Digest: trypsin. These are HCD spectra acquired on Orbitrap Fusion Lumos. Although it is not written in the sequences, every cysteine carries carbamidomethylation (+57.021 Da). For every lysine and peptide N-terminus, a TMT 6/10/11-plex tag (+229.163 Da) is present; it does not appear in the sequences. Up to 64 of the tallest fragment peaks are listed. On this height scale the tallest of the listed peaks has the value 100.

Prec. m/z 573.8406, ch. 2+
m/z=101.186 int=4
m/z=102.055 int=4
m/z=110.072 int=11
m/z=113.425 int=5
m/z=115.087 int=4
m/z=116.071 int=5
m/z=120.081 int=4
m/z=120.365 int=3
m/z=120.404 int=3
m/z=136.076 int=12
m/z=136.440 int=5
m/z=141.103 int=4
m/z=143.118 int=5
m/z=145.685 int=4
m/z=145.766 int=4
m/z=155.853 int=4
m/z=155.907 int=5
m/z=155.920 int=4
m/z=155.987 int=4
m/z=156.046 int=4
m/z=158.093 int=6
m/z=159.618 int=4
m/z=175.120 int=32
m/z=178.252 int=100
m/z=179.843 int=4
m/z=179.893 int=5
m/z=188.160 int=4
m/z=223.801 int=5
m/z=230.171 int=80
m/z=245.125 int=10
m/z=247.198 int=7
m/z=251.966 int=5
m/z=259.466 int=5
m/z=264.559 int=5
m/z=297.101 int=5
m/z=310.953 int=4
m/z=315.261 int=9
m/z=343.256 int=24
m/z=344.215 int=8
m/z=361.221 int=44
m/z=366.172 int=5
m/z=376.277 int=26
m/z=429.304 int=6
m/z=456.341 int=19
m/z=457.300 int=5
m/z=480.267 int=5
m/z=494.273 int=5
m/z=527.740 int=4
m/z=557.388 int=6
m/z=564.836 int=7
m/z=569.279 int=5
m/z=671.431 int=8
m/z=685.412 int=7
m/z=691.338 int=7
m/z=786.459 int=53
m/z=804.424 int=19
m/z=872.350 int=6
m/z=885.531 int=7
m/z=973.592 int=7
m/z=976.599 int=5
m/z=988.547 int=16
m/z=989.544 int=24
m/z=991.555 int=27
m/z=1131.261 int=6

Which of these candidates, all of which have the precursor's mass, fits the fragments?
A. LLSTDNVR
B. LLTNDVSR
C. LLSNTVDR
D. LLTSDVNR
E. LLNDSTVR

Answer: B
Compare the matched b and y ions: 5 for A, 10 for B, 5 for C, 6 for D and 6 for E.

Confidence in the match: secure, 99%
Annotated peaks:
y1-NH3 158.09
y1 175.12
tag ion 230.17
y2-NH3 245.13
a1 315.26
b1 343.26
y3 361.22
b2 456.34
b3 557.39
parent-H2O++ 564.84
b4 671.43
y6 691.34
b5 786.46
y7 804.42
b6 885.53